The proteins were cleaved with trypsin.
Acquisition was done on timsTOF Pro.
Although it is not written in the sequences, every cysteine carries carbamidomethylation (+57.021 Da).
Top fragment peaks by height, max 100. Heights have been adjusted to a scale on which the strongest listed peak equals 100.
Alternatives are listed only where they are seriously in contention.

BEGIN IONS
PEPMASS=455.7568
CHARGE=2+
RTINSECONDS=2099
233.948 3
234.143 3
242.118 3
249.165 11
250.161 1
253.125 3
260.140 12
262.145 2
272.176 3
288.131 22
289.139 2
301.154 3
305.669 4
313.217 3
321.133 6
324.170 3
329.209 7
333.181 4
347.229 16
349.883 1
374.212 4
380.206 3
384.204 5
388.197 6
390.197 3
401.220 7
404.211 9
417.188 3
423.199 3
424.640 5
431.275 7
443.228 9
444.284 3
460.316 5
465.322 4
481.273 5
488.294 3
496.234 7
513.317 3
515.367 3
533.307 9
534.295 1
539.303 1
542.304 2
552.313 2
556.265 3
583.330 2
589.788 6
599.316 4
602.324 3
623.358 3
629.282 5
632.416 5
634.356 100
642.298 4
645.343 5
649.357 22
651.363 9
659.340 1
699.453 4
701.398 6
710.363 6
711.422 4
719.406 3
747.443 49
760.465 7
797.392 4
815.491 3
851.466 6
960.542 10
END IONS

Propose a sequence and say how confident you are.
YITWLSK (prob. 99%)

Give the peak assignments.
m/z 234.143: y2
m/z 347.229: y3
m/z 533.307: y4
m/z 634.356: y5
m/z 747.443: y6
m/z 401.220: int. ITW

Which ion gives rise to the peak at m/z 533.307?
The annotation at m/z 533.307 is y4, which stands for the last 4 residues (WLSK), charge 1+.

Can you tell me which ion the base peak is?
The ion observed at m/z 634.356 is y5. It represents the last 5 residues (TWLSK), charge 1+.

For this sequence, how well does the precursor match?
The calculated value is m/z 455.7553, and the resulting error is +3.3 ppm.